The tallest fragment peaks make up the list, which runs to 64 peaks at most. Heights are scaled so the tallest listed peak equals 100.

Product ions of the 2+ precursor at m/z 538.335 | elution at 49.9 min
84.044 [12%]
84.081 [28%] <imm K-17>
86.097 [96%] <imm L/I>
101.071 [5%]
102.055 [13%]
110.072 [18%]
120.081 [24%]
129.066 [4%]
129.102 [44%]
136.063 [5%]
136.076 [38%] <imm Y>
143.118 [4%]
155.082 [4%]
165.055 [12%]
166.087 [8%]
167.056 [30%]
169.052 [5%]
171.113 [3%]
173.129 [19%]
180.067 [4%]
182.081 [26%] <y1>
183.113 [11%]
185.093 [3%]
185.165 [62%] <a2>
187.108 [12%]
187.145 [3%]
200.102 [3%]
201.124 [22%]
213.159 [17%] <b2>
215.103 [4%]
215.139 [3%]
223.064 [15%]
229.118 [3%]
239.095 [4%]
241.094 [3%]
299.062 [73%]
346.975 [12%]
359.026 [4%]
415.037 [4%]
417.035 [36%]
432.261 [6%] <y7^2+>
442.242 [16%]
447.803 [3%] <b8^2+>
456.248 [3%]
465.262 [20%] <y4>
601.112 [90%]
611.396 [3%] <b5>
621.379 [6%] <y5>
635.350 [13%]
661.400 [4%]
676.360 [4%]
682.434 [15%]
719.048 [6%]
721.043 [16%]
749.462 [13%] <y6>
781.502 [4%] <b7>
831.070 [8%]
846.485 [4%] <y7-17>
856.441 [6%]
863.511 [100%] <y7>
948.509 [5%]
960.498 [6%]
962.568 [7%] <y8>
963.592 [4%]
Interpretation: LVNKRIGLY
Match probability: 99%
Runners-up: none found
Modifications: none; Monoisotopic mass: 1074.6550 Da; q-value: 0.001; From protein: Dolichyl-diphosphooligosaccharide--protein glycosyltransferase subunit 1 (RPN1, P04843); Protein positions: 485-493; Protein's organism: Homo sapiens; Stretches of unproven order: I6-G7

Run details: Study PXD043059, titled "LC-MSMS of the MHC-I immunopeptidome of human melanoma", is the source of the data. Organism(s): Homo sapiens. Proteolytic digestion was not part of the sample preparation. Run on orbitrap.